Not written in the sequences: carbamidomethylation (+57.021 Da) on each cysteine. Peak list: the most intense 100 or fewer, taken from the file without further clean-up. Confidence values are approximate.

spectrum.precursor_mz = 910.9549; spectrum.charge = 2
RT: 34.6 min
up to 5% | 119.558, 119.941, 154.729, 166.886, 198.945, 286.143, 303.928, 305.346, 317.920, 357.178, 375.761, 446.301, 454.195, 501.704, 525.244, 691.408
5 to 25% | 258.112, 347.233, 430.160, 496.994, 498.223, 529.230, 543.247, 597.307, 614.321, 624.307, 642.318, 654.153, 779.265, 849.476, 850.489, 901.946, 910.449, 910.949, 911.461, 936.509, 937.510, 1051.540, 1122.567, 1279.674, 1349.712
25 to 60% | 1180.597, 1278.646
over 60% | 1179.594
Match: LGDGEAVGADSGTSSAVSLK, very high, 99%
Mods: none
Backbone bonds with an ion: 11 of 19
Observed mass: 1819.895 Da
What each peak is: 347.23 y3; 446.30 y4; 691.41 y7; 849.48 y9; 936.51 y10; 1051.54 y11; 1122.57 y12; 1179.59 y13; 1349.71 y15; 286.14 b3; 543.25 b6; 642.32 b7; 454.20 b5-H2O; 624.31 b7-H2O; 614.32 a7; 901.95 precursor-H2O^2; 258.11 int. GEA; 357.18 int. GEAV; 937.51 y10 isotope; 1180.60 y13 isotope

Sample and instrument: organism=Homo sapiens. MS2 fragmentation method: HCD.